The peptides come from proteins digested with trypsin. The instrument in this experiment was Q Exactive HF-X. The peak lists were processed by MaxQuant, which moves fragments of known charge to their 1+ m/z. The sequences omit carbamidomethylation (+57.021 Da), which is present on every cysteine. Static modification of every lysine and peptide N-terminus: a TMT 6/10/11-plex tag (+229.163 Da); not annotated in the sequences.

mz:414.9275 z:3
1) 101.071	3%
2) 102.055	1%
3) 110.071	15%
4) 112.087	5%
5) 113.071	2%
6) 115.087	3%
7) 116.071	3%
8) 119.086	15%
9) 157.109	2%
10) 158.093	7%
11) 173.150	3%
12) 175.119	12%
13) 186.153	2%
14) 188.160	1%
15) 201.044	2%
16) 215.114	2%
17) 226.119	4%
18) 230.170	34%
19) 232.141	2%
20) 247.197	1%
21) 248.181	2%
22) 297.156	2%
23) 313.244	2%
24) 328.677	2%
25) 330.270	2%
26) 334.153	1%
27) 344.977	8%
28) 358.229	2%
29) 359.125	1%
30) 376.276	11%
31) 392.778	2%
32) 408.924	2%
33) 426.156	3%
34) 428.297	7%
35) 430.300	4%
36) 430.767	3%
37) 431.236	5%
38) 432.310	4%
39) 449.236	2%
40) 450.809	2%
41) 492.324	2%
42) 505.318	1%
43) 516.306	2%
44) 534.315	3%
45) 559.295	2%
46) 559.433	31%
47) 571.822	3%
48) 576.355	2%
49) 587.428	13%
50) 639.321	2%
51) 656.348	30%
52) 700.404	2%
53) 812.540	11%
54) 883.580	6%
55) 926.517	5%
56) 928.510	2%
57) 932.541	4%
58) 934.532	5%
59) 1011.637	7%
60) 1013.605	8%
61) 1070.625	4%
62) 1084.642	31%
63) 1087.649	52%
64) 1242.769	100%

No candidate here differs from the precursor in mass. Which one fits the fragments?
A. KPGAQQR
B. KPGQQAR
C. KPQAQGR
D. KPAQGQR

Option C.

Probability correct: 0.99
Explained peaks: 175.119 is y1 | 232.141 is y2 | 431.236 is y4 | 559.295 is y5 | 656.348 is y6 | 328.677 is y6 2+ | 587.428 is b1 | 812.540 is b3 | 883.580 is b4 | 1011.637 is b5 | 157.109 is y1-H2O | 158.093 is y1-NH3 | 215.114 is y2-NH3 | 639.321 is y6-NH3 | 559.433 is a1 | 408.924 is prec-H2O 3+ | 1242.769 is prec | 297.156 is PQA internal | 101.071 is imm. Q | 112.087 is imm. R-NH3 | 230.170 is intact tag